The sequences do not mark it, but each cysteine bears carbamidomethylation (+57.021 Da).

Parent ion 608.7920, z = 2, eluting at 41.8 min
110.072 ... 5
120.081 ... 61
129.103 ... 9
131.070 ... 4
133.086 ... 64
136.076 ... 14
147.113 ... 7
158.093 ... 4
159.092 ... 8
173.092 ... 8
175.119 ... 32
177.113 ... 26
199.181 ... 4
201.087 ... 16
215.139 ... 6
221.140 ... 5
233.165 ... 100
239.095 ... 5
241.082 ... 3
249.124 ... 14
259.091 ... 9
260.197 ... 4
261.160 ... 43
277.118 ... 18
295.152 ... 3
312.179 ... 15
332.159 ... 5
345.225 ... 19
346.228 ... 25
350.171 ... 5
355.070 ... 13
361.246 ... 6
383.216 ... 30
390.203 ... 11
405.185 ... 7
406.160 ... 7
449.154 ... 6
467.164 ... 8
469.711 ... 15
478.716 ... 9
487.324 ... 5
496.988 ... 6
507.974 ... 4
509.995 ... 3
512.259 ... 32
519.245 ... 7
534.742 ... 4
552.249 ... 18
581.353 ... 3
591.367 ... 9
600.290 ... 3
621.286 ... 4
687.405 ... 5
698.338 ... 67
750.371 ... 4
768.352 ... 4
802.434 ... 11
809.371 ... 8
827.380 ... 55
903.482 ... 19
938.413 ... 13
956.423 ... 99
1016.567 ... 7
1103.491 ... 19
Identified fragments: y1+ (175.119); y2+ (312.179); y3+ (383.216); y4+ (512.259); y5+ (698.338); y6+ (827.380); y7+ (956.423); y7++ (478.716); y8+ (1103.491); y8++ (552.249); b2+ (261.160); b3+ (390.203); b4+ (519.245); y1-NH3+ (158.093); y2-NH3+ (295.152); y6-H2O+ (809.371); y6-H2O++ (405.185); y7-H2O+ (938.413); y7-H2O++ (469.711); a2+ (233.165); internal EA-CO (173.092); internal EA (201.087); internal Q[Deamidated]E-H2O (241.082); internal FQ[Deamidated]-CO (249.124); internal Q[Deamidated]E (259.091); internal FQ[Deamidated] (277.118); internal FQ[Deamidated]E (406.160); immonium H (110.072); immonium F (120.081); immonium W (159.092)
Hits:
* LFQ[Deamidated]EWEAHR, 99%
Formula: C56H77N15O16
Error: +1.8 ppm
Cleavages seen: 8 of 8
Organism: Homo sapiens

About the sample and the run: The sample is from Homo sapiens. Digested with trypsin. Fragment ions were generated by HCD.